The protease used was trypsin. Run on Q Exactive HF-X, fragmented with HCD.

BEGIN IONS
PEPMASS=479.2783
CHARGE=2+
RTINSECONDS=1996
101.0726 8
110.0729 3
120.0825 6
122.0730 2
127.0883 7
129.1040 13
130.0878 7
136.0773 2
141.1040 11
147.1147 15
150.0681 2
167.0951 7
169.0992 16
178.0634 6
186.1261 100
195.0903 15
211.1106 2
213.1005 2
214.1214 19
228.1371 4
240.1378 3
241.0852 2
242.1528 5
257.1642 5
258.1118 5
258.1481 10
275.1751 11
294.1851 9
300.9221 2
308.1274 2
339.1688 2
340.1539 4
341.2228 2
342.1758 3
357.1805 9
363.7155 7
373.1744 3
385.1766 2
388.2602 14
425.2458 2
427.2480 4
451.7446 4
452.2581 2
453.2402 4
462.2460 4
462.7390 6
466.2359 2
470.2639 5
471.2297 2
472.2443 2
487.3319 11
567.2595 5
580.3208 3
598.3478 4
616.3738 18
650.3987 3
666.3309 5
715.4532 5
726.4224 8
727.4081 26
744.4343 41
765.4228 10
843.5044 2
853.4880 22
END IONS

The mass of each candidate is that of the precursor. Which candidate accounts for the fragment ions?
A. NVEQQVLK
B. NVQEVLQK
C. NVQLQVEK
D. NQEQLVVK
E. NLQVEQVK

The answer is B. Per candidate, the matched b and y ions number 5 for A, 8 for B, 6 for C, 2 for D and 3 for E.

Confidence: 0.99
Assignments:
ion	m/z
y(1)	147.11
y(2)	275.18
y(3)	388.26
y(4)	487.33
y(5)	616.37
y(6)	744.43
y(7)	843.50
b(2)	214.12
b(4)	471.23
y(1)-H2O	129.10
y(1)-NH3	130.09
y(2)-H2O	257.16
y(2)-NH3	258.15
y(6)-H2O	726.42
y(6)-NH3	727.41
y(6)-H2O^2	363.72
a(2)	186.13
int(VQ)	228.14
int(LQ)	242.15
int(QE)	258.11
int(VQE-H2O)	339.17
int(VLQ)	341.22
int(VQE)	357.18
int(QEVL)	470.26
imm Q	101.07